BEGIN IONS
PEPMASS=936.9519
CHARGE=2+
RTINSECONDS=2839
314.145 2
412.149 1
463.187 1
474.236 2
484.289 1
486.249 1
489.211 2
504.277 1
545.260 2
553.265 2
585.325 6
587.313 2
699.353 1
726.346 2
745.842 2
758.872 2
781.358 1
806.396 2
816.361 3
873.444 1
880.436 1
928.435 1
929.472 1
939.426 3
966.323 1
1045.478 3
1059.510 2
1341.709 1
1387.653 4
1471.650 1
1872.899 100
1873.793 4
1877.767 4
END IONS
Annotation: 504.277 [y4], 1045.478 [y8], 1387.653 [y11], 486.249 [b4], 585.325 [b5], 929.472 [b8], 806.396 [y13-NH3++], 928.435 [precursor-NH3++], 1872.899 [precursor]
Rank 1: DEIKVNETYYNSIER (90%)
Precursor error: -0.5 ppm | Share of listed intensity explained: 74% | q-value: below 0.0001 | Measured neutral mass: 1871.889 Da

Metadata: Sample origin: Flavobacterium johnsoniae. Sample conditions: medium: CYE medium. Protease for the digest: trypsin. MS/MS acquired on timsTOF Pro.